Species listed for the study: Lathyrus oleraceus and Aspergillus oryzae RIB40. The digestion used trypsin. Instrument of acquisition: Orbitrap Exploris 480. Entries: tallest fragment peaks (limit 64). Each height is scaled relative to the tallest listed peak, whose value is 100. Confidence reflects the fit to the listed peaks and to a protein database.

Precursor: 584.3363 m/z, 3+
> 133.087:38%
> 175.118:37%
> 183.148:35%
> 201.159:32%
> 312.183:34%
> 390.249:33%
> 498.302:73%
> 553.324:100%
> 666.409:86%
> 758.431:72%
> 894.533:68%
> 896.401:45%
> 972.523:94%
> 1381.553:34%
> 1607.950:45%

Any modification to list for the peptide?
No reportable modification.

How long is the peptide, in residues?
14 residues long.

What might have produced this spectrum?
RLDLPYVDLLQIHR
Chance of being right: 0.99
Lower-ranked matches: none

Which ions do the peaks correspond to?
y1 +R 175.118 | y2 +H 312.183 | y4 +QI 553.324 | y5 +L 666.409 | y6++ +L 390.249 | y7 +D 894.533 | b4 498.302 | b6 +PY 758.431 | b8 +VD 972.523

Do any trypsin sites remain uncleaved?
1 missed, following R1.

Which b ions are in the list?
b4, b6 and b8.

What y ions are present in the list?
y1, y2, y4, y5, y6 and y7.